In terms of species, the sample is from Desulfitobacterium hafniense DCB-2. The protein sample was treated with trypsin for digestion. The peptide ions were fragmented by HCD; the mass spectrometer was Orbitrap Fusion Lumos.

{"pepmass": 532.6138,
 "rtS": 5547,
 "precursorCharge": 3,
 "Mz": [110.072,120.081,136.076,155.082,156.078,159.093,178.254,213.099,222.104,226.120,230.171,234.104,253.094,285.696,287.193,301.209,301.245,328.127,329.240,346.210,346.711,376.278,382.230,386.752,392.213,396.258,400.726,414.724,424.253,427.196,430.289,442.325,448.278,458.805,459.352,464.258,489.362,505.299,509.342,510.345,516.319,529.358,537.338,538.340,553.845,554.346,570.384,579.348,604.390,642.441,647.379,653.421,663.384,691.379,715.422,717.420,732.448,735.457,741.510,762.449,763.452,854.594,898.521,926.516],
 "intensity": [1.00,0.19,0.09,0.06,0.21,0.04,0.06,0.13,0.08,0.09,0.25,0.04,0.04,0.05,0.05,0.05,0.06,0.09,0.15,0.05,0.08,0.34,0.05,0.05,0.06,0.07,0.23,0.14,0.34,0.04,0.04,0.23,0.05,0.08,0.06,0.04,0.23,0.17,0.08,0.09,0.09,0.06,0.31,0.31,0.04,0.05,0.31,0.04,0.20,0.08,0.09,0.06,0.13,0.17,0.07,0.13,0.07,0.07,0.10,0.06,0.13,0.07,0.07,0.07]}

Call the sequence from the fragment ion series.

The precursor ion (m/z 532.6138, charge 3+) has a neutral mass of 1594.820 Da.

Reading from the C-terminal end, the y series starts at water plus a proton (19.018):
y1 156.078: +137.060 = H
y2 213.099: +57.021 = G
y3 328.127: +115.028 = D
y4 427.196: +99.069 = V
Beyond the last y ion, up to the whole peptide (MH+): 1168.63 = unidentified residues

The b ladder begins at 1.007 (a proton) and is read from the N-terminus:
b1 301.209: +300.202 = A with the terminal +229.16
b2 448.278: +147.069 = F
b3 505.299: +57.021 = G
b4 691.379: +186.080 = W

Across the two ladders, b 691.379 to the complement of y 427.196: 478.26 = unidentified residues

These singly charged ions give only part of the sequence: [TMT6plex]-AFGW(478.26 Da)VDGH.

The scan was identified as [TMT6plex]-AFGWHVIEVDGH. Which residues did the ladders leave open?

Gap 478.26 -> HVIE (478.254)
Total: 1594.810 Da calculated, 1594.820 Da from the precursor.

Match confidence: almost certain, 99%
Assignments: 156.078 y1, 213.099 y2, 328.127 y3, 427.196 y4, 301.209 b1, 448.278 b2, 505.299 b3, 691.379 b4, 414.724 b5++, 464.258 b6++, 663.384 a4, 110.072 imm(H), 120.081 imm(F), 159.093 imm(W), 230.171 intact tag